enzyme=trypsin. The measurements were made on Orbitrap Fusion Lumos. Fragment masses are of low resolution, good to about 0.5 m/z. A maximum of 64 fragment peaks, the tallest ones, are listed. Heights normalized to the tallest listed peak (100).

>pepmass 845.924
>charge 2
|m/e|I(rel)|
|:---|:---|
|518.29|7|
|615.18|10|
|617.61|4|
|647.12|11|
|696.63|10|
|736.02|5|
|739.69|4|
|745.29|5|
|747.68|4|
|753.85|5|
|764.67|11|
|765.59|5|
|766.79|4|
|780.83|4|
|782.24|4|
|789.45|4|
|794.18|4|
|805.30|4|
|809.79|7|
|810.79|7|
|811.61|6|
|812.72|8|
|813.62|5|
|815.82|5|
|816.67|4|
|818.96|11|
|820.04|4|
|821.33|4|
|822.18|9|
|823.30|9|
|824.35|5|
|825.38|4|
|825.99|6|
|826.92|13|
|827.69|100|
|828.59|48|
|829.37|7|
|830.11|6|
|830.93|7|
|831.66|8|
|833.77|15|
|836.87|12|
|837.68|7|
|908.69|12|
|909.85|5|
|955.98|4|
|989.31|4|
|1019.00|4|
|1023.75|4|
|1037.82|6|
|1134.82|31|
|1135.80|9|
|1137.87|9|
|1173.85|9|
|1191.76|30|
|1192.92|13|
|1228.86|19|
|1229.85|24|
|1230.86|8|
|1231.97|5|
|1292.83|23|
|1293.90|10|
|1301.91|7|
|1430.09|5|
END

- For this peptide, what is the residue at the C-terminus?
  Arginine (R)

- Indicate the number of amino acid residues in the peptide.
  Residue count: 17.

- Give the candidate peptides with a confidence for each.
  1. ALDVTGPEGSFVQGASR (prob. 99%)

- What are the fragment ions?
  617.61 is y6 | 647.12 is y13²⁺ | 696.63 is y14²⁺ | 747.68 is y7-NH3 | 764.67 is y7 | 908.69 is y9 | 909.85 is y9 M+1 | 1037.82 is y10 | 1134.82 is y11 | 1135.80 is y11 M+1 | 1173.85 is b12 | 1191.76 is y12 | 1192.92 is y12 M+1 | 1292.83 is y13 | 1293.90 is y13 M+1 | 1301.91 is b13